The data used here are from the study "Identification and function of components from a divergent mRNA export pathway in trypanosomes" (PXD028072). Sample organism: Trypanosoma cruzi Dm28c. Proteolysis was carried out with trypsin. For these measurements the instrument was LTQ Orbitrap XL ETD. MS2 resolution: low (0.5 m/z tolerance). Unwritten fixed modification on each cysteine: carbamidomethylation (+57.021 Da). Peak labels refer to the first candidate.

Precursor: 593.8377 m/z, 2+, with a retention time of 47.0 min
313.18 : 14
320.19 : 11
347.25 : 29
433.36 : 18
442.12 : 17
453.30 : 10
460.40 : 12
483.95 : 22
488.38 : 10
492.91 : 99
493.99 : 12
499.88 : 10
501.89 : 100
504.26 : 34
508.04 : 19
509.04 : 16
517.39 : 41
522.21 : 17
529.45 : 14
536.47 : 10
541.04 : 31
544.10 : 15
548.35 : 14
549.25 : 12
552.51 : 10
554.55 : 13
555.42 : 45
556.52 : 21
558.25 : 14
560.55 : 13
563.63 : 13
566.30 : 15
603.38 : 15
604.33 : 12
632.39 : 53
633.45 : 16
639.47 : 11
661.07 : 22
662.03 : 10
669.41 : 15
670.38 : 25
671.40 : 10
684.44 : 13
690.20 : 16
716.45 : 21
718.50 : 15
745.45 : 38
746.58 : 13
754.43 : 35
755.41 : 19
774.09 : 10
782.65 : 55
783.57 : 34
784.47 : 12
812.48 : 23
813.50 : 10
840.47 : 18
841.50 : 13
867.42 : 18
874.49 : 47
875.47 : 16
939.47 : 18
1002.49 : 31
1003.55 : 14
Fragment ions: y3 +VTK at 347.25; y4 +I at 460.40; y5 +G at 517.39; y6 +D at 632.39; y7 +L at 745.45; y8 +E at 874.49; y9 +Q at 1002.49; y9++ at 501.89; b3 +AIQ at 313.18; b4 +E at 442.12; b5 +L at 555.42; b6 +D at 670.38; b8 +GI at 840.47; b9 +V at 939.47; b5 iso1 at 556.52; y6 iso1 at 633.45; b6 iso1 at 671.40; y7 iso1 at 746.58; y8 iso1 at 875.47; y9 iso1 at 1003.55
Proposed peptides:
- AIQELDGIVTK (secure)
Theoretical neutral mass: 1185.6605 Da; Cleavages seen: 8 of 10; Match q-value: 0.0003; Organism: Trypanosoma cruzi; Precursor neutral mass: 1185.661 Da; Order not fixed by the main ion series: A1-I2, T10-K11